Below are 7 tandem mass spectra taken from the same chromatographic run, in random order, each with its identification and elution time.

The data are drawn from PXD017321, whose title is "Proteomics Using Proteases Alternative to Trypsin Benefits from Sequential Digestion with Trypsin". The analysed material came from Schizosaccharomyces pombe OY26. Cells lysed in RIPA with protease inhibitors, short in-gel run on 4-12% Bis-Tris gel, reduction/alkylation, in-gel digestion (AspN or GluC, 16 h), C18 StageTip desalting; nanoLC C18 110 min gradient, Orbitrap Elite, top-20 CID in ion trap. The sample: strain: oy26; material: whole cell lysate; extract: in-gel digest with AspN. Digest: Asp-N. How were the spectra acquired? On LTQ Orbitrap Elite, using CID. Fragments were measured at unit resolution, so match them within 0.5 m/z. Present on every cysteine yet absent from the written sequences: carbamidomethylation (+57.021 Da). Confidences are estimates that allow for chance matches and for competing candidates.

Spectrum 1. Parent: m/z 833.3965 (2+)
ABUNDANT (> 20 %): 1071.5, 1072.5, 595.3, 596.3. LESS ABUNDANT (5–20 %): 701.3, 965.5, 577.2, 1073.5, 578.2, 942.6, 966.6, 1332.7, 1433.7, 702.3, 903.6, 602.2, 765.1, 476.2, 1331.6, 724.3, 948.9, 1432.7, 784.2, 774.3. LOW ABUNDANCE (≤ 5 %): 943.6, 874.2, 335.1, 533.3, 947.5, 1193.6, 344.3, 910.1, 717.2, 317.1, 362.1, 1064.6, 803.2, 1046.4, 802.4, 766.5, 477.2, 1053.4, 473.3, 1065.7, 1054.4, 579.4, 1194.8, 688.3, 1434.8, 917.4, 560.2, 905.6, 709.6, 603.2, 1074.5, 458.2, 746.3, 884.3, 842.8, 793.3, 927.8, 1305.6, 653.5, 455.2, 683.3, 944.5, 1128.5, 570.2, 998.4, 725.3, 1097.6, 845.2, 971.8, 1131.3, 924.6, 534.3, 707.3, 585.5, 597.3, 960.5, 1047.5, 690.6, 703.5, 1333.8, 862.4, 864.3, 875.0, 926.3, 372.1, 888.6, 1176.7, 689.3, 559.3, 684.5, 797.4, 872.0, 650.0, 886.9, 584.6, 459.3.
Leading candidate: DDLEEVKLEPYTNT (0.99)
What each peak is: y(3)-H2O+ (317.1) | y(3)+ (335.1) | b(3)+ (344.3) | b(4)-H2O+ (455.2) | b(4)+ (473.3) | y(5)-H2O+ (577.2) | y(5)+ (595.3) | y(5)+ 13C (596.3) | b(5)+ (602.2) | b(5)+ 13C (603.2) | b(6)-H2O+ (683.3) | b(6)+ (701.3) | b(6)+ 13C (702.3) | y(6)+ (724.3) | y(6)+ 13C (725.3) | b(8)+ (942.6) | b(8)+ 13C (943.6) | y(8)-H2O+ (947.5) | y(8)+ (965.5) | y(8)+ 13C (966.6) | y(9)+ (1064.6) | y(9)+ 13C (1065.7) | b(9)+ (1071.5) | b(9)+ 13C (1072.5) | y(10)+ (1193.6) | y(10)+ 13C (1194.8) | y(11)-NH3+ (1305.6) | b(11)+ (1331.6) | b(12)+ (1432.7)
RT (min): 85.0

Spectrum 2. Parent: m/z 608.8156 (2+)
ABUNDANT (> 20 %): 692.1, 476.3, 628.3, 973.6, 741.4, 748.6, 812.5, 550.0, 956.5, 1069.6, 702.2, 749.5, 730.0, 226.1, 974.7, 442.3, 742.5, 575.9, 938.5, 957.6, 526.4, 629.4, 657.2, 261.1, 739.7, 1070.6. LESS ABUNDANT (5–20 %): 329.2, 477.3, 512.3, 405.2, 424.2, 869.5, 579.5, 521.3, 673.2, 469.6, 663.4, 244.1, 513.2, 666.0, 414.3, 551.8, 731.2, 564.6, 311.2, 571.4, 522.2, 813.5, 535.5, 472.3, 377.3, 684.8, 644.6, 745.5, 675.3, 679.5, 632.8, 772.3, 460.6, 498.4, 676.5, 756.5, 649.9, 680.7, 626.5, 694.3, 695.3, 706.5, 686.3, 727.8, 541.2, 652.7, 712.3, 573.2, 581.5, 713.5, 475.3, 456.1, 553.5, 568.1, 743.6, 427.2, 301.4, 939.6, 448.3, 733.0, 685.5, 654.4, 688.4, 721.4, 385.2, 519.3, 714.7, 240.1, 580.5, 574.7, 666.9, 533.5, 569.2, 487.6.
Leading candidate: DKPMGVIAGSLE (0.99)
What each peak is: b(2)-H2O+ (226.1) | b(2)+ (244.1) | y(2)+ (261.1) | y(4)+ (405.2) | b(4)+ (472.3) | y(5)+ (476.3) | y(5)+ 13C (477.3) | b(5)-NH3+ (512.3) | b(6)+ (628.3) | b(6)+ 13C (629.4) | y(7)+ (688.4) | b(7)+ (741.4) | b(7)+ 13C (742.5) | y(8)+ (745.5) | b(8)+ (812.5) | b(8)+ 13C (813.5) | b(9)+ (869.5) | b(10)-H2O+ (938.5) | b(10)-H2O+ 13C (939.6) | b(10)+ (956.5) | b(10)+ 13C (957.6) | y(10)+ (973.6) | y(10)+ 13C (974.7) | b(11)+ (1069.6) | b(11)+ 13C (1070.6)
RT (min): 79.1

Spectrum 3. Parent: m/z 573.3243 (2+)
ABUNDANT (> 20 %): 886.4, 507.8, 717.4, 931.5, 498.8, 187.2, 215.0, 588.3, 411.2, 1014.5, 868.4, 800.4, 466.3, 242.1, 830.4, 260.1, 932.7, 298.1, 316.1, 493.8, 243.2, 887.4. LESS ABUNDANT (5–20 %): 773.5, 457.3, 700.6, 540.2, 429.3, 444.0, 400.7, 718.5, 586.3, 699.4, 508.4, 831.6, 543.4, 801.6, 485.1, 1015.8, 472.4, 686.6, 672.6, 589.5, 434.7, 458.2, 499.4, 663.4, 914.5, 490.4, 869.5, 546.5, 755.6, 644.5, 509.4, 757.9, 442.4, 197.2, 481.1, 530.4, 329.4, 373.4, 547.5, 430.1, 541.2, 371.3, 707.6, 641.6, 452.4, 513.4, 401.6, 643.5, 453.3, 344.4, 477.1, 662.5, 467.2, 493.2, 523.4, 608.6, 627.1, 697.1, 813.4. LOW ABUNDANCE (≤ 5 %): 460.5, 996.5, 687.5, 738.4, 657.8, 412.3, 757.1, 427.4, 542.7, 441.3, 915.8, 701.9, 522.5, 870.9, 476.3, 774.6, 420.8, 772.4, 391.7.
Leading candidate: DVTLEKSIQL (0.99)
What each peak is: b(2)+ (215.0) | y(2)-H2O+ (242.1) | y(2)+ (260.1) | b(3)-H2O+ (298.1) | b(3)+ (316.1) | b(4)-H2O+ (411.2) | b(4)-H2O+ 13C (412.3) | b(4)+ (429.3) | y(8)++ (466.3) | b(9)++ (507.8) | b(5)-H2O+ (540.2) | b(5)-H2O+ 13C (541.2) | y(5)+ (588.3) | y(5)+ 13C (589.5) | y(6)-H2O+ (699.4) | y(6)+ (717.4) | y(6)+ 13C (718.5) | b(7)+ (773.5) | b(7)+ 13C (774.6) | y(7)-NH3+ (813.4) | y(7)+ (830.4) | y(7)+ 13C (831.6) | b(8)-H2O+ (868.4) | b(8)-H2O+ 13C (869.5) | b(8)+ (886.4) | b(8)+ 13C (887.4) | y(8)-NH3+ (914.5) | y(8)+ (931.5) | b(9)-H2O+ (996.5) | b(9)+ (1014.5)
RT (min): 85.4

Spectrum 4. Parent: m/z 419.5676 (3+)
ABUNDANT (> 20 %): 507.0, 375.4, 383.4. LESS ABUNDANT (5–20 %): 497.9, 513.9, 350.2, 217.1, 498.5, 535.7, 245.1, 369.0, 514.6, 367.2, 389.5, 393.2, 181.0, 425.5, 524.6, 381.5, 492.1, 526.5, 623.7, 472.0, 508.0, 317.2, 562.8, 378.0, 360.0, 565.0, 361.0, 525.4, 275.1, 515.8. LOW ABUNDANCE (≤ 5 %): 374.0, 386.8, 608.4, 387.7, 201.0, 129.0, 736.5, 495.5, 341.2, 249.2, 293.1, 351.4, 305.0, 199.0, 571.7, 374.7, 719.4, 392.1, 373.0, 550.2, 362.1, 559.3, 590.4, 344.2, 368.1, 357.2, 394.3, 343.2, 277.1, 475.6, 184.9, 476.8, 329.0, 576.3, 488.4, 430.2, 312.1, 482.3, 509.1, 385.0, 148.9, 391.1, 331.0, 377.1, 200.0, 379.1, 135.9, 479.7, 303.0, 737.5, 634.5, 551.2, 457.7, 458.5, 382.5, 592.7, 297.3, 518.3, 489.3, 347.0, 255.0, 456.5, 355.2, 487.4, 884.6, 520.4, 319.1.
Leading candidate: DEYLKLKGYK (0.99)
What each peak is: a(2)+ (217.1) | b(2)+ (245.1) | y(3)-NH3+ (350.2) | y(3)-NH3+ 13C (351.4) | y(3)+ (367.2) | y(3)+ 13C (368.1) | y(6)++ (369.0) | y(9)-H2O+++ (375.4) | y(8)++ (507.0) | y(5)+ (608.4) | y(6)+ (736.5) | y(6)+ 13C (737.5)
RT (min): 52.5

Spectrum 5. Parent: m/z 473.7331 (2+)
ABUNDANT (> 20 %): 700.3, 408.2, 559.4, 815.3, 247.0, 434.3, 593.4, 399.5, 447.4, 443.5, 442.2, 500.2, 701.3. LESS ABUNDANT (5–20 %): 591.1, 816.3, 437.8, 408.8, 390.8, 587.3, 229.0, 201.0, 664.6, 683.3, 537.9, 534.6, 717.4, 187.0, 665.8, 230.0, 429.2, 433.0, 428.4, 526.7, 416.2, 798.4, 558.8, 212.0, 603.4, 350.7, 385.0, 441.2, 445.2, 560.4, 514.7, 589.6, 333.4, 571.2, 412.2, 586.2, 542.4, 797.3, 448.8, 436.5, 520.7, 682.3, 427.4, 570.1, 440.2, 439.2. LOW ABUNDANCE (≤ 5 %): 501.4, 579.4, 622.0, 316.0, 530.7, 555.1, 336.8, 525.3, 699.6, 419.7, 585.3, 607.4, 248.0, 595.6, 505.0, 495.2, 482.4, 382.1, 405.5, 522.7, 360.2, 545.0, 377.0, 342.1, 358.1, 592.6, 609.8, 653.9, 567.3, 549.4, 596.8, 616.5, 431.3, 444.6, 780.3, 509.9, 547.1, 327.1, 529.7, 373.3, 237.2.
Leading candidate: DNNRSLDL (0.99)
What each peak is: b(2)-H2O+ (212.0) | y(2)+ (247.0) | b(3)-NH3+ (327.1) | y(3)+ (360.2) | b(7)++ (408.2) | y(7)++ (416.2) | y(4)-H2O+ (429.2) | y(4)+ (447.4) | b(4)+ (500.2) | b(5)+ (587.3) | y(5)+ (603.4) | b(6)-H2O+ (682.3) | b(6)-NH3+ (683.3) | b(6)+ (700.3) | b(6)+ 13C (701.3) | y(6)+ (717.4) | b(7)-H2O+ (797.3) | b(7)-NH3+ (798.4) | b(7)+ (815.3) | b(7)+ 13C (816.3)
RT (min): 59.4

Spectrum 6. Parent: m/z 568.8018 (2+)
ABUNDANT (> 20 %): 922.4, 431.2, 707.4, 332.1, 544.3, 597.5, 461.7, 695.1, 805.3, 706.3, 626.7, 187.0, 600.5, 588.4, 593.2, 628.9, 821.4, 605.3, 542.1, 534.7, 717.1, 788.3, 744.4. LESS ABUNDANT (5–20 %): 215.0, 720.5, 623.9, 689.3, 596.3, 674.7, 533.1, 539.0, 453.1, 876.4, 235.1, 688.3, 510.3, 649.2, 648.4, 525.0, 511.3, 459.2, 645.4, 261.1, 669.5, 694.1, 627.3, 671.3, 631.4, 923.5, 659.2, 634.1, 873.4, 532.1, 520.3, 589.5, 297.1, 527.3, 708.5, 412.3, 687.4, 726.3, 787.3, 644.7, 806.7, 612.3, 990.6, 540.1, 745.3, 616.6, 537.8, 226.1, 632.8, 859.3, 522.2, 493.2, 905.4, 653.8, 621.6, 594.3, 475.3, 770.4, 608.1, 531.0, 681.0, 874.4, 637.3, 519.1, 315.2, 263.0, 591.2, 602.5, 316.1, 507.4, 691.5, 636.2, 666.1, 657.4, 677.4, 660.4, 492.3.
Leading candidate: DVTNYLVANK (0.99)
What each peak is: a(2)+ (187.0) | b(2)+ (215.0) | y(2)+ (261.1) | y(3)-NH3+ (315.2) | b(3)+ (316.1) | y(3)+ (332.1) | y(4)+ (431.2) | y(8)++ (461.7) | y(5)-NH3+ (527.3) | y(5)+ (544.3) | b(5)+ (593.2) | b(5)+ 13C (594.3) | b(6)-H2O+ (688.3) | b(6)-NH3+ (689.3) | b(6)+ (706.3) | y(6)+ (707.4) | y(6)+ 13C (708.5) | b(7)-H2O+ (787.3) | b(7)-NH3+ (788.3) | b(7)+ (805.3) | y(7)+ (821.4) | b(8)-NH3+ (859.3) | b(8)+ (876.4) | y(8)-NH3+ (905.4) | y(8)+ (922.4) | y(8)+ 13C (923.5)
RT (min): 71.7

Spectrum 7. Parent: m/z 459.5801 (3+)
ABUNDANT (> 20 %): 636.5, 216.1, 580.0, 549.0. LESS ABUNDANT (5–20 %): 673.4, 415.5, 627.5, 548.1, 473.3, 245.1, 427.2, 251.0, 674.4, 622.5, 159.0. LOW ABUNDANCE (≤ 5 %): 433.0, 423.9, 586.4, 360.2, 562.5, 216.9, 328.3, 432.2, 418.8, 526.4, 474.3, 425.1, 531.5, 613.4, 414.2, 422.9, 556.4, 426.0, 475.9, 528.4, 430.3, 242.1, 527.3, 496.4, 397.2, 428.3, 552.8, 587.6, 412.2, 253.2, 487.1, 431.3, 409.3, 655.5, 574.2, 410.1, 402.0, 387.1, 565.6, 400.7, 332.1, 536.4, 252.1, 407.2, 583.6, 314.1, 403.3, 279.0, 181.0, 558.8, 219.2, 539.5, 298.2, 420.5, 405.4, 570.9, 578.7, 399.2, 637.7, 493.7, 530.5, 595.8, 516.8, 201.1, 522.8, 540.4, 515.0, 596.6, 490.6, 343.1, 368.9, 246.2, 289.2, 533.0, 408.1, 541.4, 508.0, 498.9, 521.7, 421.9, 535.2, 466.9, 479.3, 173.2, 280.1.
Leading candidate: DTKGKELSIGEIS (0.98)
What each peak is: y(12)-H2O+++ or y(8)-H2O++ (415.5) | b(11)++ (580.0) | b(12)-H2O++ (627.5) | b(12)++ (636.5)
RT (min): 62.6